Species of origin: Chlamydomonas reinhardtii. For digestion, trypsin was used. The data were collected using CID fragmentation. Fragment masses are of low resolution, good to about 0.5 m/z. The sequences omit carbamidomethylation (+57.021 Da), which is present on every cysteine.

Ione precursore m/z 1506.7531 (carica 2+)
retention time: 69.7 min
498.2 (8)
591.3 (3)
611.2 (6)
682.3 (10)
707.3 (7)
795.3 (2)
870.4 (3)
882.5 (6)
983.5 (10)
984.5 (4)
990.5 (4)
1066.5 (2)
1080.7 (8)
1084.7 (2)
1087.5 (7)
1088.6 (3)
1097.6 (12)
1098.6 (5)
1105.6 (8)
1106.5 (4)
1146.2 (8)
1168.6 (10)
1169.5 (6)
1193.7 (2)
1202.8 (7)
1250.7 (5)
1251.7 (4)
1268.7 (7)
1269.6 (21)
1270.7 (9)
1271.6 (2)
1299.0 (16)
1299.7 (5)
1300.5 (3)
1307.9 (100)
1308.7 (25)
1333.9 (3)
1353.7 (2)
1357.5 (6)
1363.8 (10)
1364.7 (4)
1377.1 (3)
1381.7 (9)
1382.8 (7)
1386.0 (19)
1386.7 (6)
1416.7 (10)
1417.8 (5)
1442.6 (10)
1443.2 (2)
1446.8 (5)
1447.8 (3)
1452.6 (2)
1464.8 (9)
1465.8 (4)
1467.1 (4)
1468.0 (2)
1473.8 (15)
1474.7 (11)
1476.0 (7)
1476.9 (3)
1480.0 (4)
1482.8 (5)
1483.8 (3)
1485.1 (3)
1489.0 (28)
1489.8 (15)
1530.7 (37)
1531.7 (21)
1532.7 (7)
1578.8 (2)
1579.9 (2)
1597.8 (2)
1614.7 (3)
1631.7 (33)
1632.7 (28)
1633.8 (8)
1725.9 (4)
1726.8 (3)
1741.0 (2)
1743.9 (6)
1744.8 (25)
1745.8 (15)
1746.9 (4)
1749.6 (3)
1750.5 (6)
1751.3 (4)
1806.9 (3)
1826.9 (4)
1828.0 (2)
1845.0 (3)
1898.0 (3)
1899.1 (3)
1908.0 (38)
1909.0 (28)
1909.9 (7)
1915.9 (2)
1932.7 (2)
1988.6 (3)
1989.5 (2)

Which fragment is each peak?
498.2	y3+ +YCR
611.2	y4+ +I
682.3	y5+ +A
882.5	y7+ +SL
983.5	y8+ +T
1097.6	y9+ +N
1168.6	y10+ +A
1269.6	y11+ +T
1416.7	y12+ +F
1473.8	y13+ +G
1530.7	y14+ +G
1631.7	y15+ +T
1744.8	y16+ +L
1908.0	y17+ +Y
1080.7	y19++ +HD
1146.2	y20++ +M
1202.8	y21++ +I
1307.9	y23++ +PI
1386.0	y25++ +GV
1442.6	y26++ +L
990.5	b9+
1105.6	b10+ +D
1268.7	b11+ +Y
1381.7	b12+ +L
1482.8	b13+ +T
1743.9	b16+ +GGF
1845.0	b17+ +T
1915.9	b18+ +A
1614.7	y15-NH3+
591.3	b6-H2O+
1087.5	b10-H2O+
1250.7	b11-H2O+
1363.8	b12-H2O+
1464.8	b13-H2O+
1578.8	b15-H2O+
1725.9	b16-H2O+
1826.9	b17-H2O+
1898.0	b18-H2O+
1353.7	a12+
984.5	y8+ M+1
1098.6	y9+ M+1
1106.5	b10+ M+1
1169.5	y10+ M+1
1270.7	y11+ M+1
1382.8	b12+ M+1
1417.8	y12+ M+1
1465.8	b13-H2O+ M+1
1474.7	y13+ M+1
1483.8	b13+ M+1
1531.7	y14+ M+1
1579.9	b15-H2O+ M+1
1632.7	y15+ M+1
1745.8	y16+ M+1
1828.0	b17-H2O+ M+1
1899.1	b18-H2O+ M+1
1909.0	y17+ M+1

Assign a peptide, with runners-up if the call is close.
ELGVPIIMHDYLTGGFTANTSLAIYCR, very high

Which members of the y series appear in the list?
y3, y4, y5, y7, y8, y9, y10, y11, y12, y13, y14, y15, y16, y17, y19, y20, y21, y23, y25 and y26.

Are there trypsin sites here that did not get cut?
No, none.

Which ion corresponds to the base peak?
mz=1307.9; ion=y23++; description=the last 23 residues (PIIMHDYLTGGFTANTSLAIYCR), charge 2+

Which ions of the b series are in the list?
b9, b10, b11, b12, b13, b16, b17 and b18.